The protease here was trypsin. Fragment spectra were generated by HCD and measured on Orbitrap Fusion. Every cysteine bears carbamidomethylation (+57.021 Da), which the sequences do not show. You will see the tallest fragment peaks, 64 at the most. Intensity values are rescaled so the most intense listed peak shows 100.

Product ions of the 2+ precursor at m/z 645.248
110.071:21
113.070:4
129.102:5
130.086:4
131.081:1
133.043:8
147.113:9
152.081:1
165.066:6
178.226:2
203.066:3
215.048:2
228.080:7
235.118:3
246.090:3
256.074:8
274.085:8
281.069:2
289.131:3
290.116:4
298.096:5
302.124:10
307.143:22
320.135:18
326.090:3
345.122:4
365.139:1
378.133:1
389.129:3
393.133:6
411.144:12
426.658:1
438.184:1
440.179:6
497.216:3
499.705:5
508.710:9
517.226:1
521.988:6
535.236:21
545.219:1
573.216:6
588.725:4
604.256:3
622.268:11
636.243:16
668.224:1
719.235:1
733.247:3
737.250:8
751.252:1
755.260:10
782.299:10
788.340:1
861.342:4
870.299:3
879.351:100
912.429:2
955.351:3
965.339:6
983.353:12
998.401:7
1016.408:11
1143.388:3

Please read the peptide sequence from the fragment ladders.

The precursor ion (m/z 645.248, charge 2+) has a neutral mass of 1288.481 Da.

Here is the y series, read from the C-terminus and starting from water plus a proton (19.018):
y1 147.113: +128.095 = K
y2 307.143: +160.030 = C(+57.02)
y3 438.184: +131.041 = M
y4 535.236: +97.052 = P
y5 622.268: +87.032 = S
y6 782.299: +160.031 = C(+57.02)
y7 879.351: +97.052 = P
y8 1016.408: +137.057 = H
Subtract the last y ion from the whole peptide (MH+): 273.08 = a gap (residues unknown)

Here is the b series, read from the N-terminus and starting from a proton (1.007):
b? 274.085: +273.078 = a gap (residues unknown)
b? 411.144: +137.059 = H
b? 668.224: +257.080 = a mass that would fit C(+57.02) + P
b? 755.260: +87.036 = S
b? 983.353: +228.093 = a mass that would fit D + L/I, or E + V, or M + P, or N + N
b? 1143.388: +160.035 = C(+57.02)
Difference between MH+ less water and the last b ion: 128.09 = K

The steps fix [273.078]HPCSPMCK, where a mass stands for residues that they leave open.

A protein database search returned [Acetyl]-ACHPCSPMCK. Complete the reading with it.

- [Acetyl]-AC[Carbamidomethyl]: calculated 273.078, observed 273.078
Whole peptide: calculated 1288.482 Da, measured 1288.481.

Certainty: 0.85
Fragment annotation: 879.351 [y7] | 307.143 [y2] | 535.236 [y4] | 110.071 [immonium H] | 636.243 [parent-H2O++] | 983.353 [b8] | 411.144 [b3] | 1016.408 [y8] | 622.268 [y5] | 755.260 [b6] | 782.299 [y6] | 508.710 [y8++] | 147.113 [y1] | 274.085 [b2] | 256.074 [b2-H2O] | 133.043 [immonium C(cam)] | 737.250 [b6-H2O] | 998.401 [y8-H2O] | 965.339 [b8-H2O] | 393.133 [b3-H2O] | 440.179 [y7++] | 573.216 [PCSPM internal] | 499.705 [y8-H2O++] | 298.096 [CH internal] | 129.102 [y1-H2O] | 861.342 [y7-H2O] | 290.116 [y2-NH3] | 130.086 [y1-NH3] | 588.725 [y9++] | 345.122 [PCS internal] | 955.351 [a8] | 289.131 [y2-H2O] | 733.247 [PCSPMC internal] | 235.118 [HP internal] | 246.090 [a2] | 389.129 [PMC internal] | 1143.388 [b9] | 604.256 [y5-H2O] | 438.184 [y3] | 426.658 [b7++] | 668.224 [b5] | 517.226 [y4-H2O] | 378.133 [b6++]